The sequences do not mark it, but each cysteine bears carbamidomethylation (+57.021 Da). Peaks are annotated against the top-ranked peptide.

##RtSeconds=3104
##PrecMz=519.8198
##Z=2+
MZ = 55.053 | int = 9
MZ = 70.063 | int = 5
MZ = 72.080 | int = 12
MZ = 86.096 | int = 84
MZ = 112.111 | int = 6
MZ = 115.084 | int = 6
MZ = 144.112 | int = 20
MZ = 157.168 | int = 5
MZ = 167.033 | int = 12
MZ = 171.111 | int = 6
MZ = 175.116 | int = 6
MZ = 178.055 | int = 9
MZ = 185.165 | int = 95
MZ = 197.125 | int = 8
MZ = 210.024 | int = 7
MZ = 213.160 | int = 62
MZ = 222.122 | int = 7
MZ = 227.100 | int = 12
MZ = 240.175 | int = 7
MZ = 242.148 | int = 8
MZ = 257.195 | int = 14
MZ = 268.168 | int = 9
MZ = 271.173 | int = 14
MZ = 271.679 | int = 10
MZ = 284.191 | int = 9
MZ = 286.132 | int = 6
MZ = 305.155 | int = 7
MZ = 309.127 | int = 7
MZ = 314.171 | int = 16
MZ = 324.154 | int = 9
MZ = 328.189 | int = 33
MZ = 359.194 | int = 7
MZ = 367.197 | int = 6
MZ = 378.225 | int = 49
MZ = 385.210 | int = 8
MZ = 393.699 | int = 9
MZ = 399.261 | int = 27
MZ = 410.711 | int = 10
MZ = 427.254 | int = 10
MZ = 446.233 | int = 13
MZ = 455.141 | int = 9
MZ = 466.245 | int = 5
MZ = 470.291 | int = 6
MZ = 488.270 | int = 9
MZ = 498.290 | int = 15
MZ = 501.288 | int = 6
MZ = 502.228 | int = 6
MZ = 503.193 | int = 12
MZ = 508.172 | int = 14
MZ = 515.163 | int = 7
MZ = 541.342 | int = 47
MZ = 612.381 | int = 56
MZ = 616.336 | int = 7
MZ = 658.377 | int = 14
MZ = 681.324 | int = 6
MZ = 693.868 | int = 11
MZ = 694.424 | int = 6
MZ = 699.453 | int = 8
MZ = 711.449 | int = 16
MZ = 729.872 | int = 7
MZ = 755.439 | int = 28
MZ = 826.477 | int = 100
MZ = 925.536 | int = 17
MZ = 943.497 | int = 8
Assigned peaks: 70.063: imm. P | 72.080: imm. V | 86.096: imm. L/I | 171.111: int VA | 175.116: y_1 | 185.165: a_2 | 213.160: b_2 | 271.173: y_5^2 | 314.171: int VDV | 328.189: b_3 | 399.261: a_4 | 427.254: b_4 | 498.290: b_5 | 541.342: y_5 | 612.381: y_6 | 694.424: b_7 | 711.449: y_7 | 826.477: y_8 | 925.536: y_9
Top hit: IVDVAPVAVR, firm
Chemical formula: C47H83N13O13
Calculated mass: 1037.6233 Da
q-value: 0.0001
Source protein: Uncharacterized protein (HFX_5272, I3RA43)
Protein's organism: Haloferax mediterranei
Stretches of unproven order: P6-V7, A8-V9

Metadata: Species: Haloferax mediterranei ATCC 33500. Membrane pellet solubilised with Triton X-100, enriched by DEAE-Sepharose then Q-Sepharose; TCA precipitation, reduction, alkylation, trypsin in-solution digestion, C18 desalting; Agilent 1290 LC with AdvanceBio peptide mapping column, 6550 QTOF, positive ESI, Auto MS/MS top 20. The sample: strain: R-4 (ATCC 33500); material: membrane fraction (detergent micelles); genotype: wild type; treatment: anaerobic with 50 mM nitrate (denitrifying); time: 6 days anaerobic incubation; medium: 20% salt water with 0.5% yeast extract; extract: Triton X-100 solubilised membrane proteins; method: reversed-phase peptide LC, positive ESI QTOF, Auto MS/MS. The enzyme used for digestion was trypsin. Peptides were fragmented with CID.